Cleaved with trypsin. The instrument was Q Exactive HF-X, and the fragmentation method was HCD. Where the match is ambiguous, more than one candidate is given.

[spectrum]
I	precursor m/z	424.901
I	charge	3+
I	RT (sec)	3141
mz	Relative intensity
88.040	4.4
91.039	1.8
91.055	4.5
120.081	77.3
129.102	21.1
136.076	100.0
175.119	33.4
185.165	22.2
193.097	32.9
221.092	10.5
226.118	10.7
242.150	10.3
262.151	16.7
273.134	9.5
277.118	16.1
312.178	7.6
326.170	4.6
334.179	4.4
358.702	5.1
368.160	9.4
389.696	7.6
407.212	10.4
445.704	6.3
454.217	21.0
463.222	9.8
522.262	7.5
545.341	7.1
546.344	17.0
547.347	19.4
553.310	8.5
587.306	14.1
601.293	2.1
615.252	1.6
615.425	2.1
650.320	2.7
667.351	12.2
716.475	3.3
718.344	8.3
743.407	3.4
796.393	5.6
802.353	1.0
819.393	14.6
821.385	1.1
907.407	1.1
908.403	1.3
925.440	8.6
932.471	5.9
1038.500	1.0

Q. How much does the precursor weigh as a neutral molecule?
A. Computed: 1271.681 Da. Method: (m/z − 1.00728) × 3.

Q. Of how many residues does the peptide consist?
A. 10 amino acid residues.

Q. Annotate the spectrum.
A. 175.119 is y1, 312.178 is y2, 587.306 is y4, 718.344 is y5, 819.393 is y6, 932.471 is y7, 522.262 is y8-NH3^2, 185.165 is a2, 120.081 is immonium F

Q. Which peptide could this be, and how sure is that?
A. VLQLTMFQHR
Reliability: almost certain, 99%
Another precursor seems to contribute: GYFEYIEENKYSR, charge 4, m/z 425.20; its peaks: 221.092 is b2, 262.151 is y2, 368.160 is b3, 553.310 is y4, 667.351 is y5, 796.393 is y6, 925.440 is y7